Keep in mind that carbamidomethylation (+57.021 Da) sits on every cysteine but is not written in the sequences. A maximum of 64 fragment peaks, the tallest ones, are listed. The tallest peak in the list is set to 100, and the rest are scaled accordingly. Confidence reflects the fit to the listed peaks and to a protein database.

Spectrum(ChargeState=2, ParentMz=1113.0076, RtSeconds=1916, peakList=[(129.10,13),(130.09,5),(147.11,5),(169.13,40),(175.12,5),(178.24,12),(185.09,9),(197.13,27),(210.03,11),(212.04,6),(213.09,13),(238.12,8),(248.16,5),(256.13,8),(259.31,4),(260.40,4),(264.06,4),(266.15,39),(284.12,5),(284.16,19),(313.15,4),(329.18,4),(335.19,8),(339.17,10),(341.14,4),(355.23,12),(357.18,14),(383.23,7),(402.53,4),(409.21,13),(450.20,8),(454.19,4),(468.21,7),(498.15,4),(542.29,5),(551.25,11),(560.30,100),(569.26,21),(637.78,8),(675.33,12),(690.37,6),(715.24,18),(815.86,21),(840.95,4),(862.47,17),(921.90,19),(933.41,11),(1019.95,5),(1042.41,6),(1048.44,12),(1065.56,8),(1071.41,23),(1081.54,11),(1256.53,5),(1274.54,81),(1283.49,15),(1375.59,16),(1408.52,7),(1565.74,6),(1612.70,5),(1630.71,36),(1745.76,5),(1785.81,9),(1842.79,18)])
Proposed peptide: VSPVPDPSATPEDEEDPQSTK
P(correct): 99%
Modified residues: none | Monoisotopic mass: 2224.0019 Da | Matched intensity: 75% | Cleavages seen: 13 of 20 | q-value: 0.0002 | Observed mass: 2224.001 Da | Cleavage: one end was not made by the enzyme
Peaks accounted for: 147.11 y1; 248.16 y2; 335.19 y3; 560.30 y5; 675.33 y6; 933.41 y8; 1048.44 y9; 1274.54 y11; 637.78 y11++; 1375.59 y12; 1630.71 y15; 815.86 y15++; 1842.79 y17; 921.90 y17++; 1019.95 y19++; 284.16 b3; 383.23 b4; 129.10 y1-H2O; 130.09 y1-NH3; 542.29 y5-H2O; 1256.53 y11-H2O; 1612.70 y15-H2O; 266.15 b3-H2O; 355.23 a4; 169.13 internal-PV-CO; 185.09 internal-SP; 197.13 internal-PV; 213.09 internal-PD; 238.12 internal-PSA-H2O; 256.13 internal-PSA; 313.15 internal-PQS; 341.14 internal-DPQ; 357.18 internal-PSAT; 409.21 internal-PVPD; 468.21 internal-PDPSA; 569.26 internal-PDPSAT; 715.24 internal-PEDEED

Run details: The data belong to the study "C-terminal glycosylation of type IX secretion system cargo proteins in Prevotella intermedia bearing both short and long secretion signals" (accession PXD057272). The sample was obtained from Prevotella intermedia ATCC 25611 = DSM 20706. Proteins were cut into peptides with trypsin. The spectra were recorded on Orbitrap Fusion Lumos.